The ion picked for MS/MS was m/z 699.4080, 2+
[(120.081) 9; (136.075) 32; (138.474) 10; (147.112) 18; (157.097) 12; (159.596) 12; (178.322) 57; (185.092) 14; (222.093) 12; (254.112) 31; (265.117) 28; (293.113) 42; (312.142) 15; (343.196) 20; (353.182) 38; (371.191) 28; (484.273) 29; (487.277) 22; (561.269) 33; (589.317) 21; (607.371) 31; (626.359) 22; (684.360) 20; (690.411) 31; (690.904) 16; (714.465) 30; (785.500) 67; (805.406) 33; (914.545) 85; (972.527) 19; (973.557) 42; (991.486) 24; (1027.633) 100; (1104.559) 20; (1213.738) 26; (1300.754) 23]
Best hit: PSSVLEAVQALRK 0.99
PTMs: none
Cleavages seen: 7 of 12
Measured neutral mass: 1396.801 Da
Order not shown by the fragments: S3-V4, V8-R12
Fragment ions: 147.11 (y1); 157.10 (a2); 185.09 (b2); 254.11 (b3-H2O); 343.20 (a4); 353.18 (b4-H2O); 371.19 (b4); 484.27 (b5); 607.37 (y11^2+); 626.36 (b12^2+); 684.36 (b7); 690.41 (precursor-H2O^2+); 690.90 (precursor-NH3^2+); 714.47 (y6); 785.50 (y7); 914.55 (y8); 1027.63 (y9); 1213.74 (y11); 1300.75 (y12)

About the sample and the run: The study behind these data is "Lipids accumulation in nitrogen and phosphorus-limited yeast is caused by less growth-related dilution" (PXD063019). Organisms in this study: Yarrowia lipolytica and Rhodotorula toruloides. The peptides result from digestion with trypsin. Fragmentation | HCD.